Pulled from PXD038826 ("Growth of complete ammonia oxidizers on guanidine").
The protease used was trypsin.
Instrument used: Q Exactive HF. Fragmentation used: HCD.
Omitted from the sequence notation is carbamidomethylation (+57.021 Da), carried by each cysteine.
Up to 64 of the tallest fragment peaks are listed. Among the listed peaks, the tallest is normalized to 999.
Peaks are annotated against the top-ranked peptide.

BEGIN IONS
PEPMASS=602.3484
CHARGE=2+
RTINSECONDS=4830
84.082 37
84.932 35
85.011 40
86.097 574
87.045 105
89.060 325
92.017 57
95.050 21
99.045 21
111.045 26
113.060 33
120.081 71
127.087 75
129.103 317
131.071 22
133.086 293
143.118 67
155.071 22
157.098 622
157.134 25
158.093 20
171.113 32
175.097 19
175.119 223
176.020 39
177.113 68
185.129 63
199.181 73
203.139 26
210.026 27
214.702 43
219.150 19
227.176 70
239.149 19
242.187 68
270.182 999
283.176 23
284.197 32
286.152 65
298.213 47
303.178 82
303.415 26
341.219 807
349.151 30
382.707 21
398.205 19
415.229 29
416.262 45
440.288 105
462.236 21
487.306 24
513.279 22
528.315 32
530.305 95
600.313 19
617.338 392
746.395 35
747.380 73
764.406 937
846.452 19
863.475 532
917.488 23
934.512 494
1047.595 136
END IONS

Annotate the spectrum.
mz,ion
86.10,immonium L/I
120.08,immonium F
129.10,a1
143.12,internal-AV-CO
157.10,b1
157.13,internal-LA-CO
158.09,y1-NH3
171.11,internal-AV
175.12,y1
185.13,internal-LA
242.19,a2
270.18,b2
284.20,internal-LAV
286.15,y2-NH3
303.18,y2
341.22,b3
349.15,internal-FSN
382.71,y6++
416.26,y3
440.29,b4
462.24,internal-FSNL
513.28,y4-NH3
530.31,y4
600.31,y5-NH3
617.34,y5
746.40,y6-H2O
747.38,y6-NH3
764.41,y6
846.45,y7-NH3
863.48,y7
917.49,y8-NH3
934.51,y8
1047.60,y9

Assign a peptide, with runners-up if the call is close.
[Carbamyl]-LLAVFSNLQR, 90%

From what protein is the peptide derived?
CRISPR-associated protein, Csd1 family (NITINOP_2580, A0A0S4KVZ8), residues 472 to 481.